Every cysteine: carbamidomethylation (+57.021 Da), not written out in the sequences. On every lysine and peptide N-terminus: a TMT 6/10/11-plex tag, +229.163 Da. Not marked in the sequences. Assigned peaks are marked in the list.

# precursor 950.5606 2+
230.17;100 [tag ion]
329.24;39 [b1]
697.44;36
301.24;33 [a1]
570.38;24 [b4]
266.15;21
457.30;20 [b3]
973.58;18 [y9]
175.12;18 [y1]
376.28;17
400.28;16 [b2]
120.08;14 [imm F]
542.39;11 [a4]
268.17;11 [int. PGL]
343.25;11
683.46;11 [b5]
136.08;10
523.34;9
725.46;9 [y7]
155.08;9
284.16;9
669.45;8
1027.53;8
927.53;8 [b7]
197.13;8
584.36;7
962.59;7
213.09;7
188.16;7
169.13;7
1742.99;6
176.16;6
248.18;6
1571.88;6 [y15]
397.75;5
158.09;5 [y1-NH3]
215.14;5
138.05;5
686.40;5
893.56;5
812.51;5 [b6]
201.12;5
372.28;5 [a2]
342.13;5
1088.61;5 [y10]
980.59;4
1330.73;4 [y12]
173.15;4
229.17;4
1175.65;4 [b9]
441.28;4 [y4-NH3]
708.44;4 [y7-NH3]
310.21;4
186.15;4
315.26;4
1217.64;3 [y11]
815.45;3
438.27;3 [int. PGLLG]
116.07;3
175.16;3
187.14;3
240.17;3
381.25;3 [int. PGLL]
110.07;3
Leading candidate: VAGLLEDTFPGLLGLR
Match probability: 0.99
Not ruled out: -
PTMs: only the fixed ones
Calculated monoisotopic mass: 1899.1032 Da
Mass error: +1.8 ppm
Matched intensity: 58%
Backbone bonds with an ion: 9 of 15
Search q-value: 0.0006
Source protein: Insulin-like growth factor-binding protein complex acid labile subunit (IGFALS, P35858)
Residues: 278-293
Observed mass: 1899.107 Da

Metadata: Sample origin: Homo sapiens. Sample details: run type: fraction series; material: corneal stroma tissue (surgical lenticule); clinical group: myopia; tmt channels: low myopia (3 pools) and high myopia (3 pools); fraction: fraction 14. Peptides were generated by digestion with trypsin. Measured on Q Exactive (HCD).